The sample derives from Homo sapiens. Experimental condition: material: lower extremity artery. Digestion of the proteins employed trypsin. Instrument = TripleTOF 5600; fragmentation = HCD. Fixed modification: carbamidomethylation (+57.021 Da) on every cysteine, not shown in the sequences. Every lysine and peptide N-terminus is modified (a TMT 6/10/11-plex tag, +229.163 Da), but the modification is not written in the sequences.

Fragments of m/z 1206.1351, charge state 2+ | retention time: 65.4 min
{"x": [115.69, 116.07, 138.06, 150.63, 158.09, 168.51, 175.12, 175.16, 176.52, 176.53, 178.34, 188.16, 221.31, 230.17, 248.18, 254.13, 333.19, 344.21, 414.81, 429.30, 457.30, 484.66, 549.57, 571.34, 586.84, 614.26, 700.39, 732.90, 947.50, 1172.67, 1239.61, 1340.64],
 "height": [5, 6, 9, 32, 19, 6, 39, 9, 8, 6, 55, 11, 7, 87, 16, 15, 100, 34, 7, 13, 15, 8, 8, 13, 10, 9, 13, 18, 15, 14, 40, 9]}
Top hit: NLNEKDYELLCLDGTR [high]
PTMs: only the fixed ones | Chemical formula: C98[13C]8H173N25[15N]2O34S | Error: -0.5 ppm | Matched intensity: 64% | Protein: Serotransferrin (TF, P02787) | Species: Homo sapiens | Order not shown by the fragments: K5-D6, Y7-E8, L9-D13, G14-T15
Ions assigned: 333.19 = y3, 230.17 = cleaved tag, 1239.61 = y10, 175.12 = y1, 344.21 = b1, 158.09 = y1-NH3, 732.90 = b8++, 457.30 = b2, 947.50 = y8, 1172.67 = b6, 700.39 = b4, 571.34 = b3, 429.30 = a2